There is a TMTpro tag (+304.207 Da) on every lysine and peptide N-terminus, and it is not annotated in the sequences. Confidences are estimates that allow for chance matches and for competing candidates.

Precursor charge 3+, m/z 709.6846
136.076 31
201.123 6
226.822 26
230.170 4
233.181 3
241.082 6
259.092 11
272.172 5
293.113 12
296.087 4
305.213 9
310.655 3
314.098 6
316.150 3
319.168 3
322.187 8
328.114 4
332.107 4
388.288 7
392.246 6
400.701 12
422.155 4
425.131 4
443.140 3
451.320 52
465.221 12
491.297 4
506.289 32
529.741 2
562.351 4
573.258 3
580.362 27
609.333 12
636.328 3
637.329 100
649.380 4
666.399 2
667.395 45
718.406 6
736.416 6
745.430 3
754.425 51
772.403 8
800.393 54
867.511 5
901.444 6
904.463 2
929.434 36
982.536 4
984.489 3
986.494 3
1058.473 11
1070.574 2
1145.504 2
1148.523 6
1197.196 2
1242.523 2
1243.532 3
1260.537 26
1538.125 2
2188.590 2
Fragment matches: 451.32 = y1, 580.36 = y2, 667.40 = y3, 754.43 = y4, 867.51 = y5, 982.54 = y6, 392.25 = b1, 506.29 = b2, 637.33 = b3, 800.39 = b4, 929.43 = b5, 1058.47 = b6, 1145.50 = b7, 1260.54 = b8, 562.35 = y2-H2O, 649.38 = y3-H2O, 736.42 = y4-H2O, 1242.52 = b8-H2O, 609.33 = a3, 901.44 = a5, 201.12 = internal LS, 241.08 = internal EE-H2O, 259.09 = internal EE, 293.11 = internal YE, 314.10 = internal ESD-H2O, 316.15 = internal SDL, 332.11 = internal ESD, 422.16 = internal YEE, 136.08 = Y immonium, 305.21 = tag ion
Candidate: SNMYEESDLSSEK
Confidence in the match: high, 99%
Modified residues: only the fixed ones; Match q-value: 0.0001; Species: Bdellovibrio bacteriovorus; Neutral mass: 2126.032 Da; Order taken from the database: none

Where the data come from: Source organism: Bdellovibrio bacteriovorus HD100. Experimental condition: strain: HD100 and K-12 MG1655; material: cell pellet; genotype: wild type; medium: Ca/HEPES buffer. Protease used: trypsin. Measured on Orbitrap Fusion Lumos.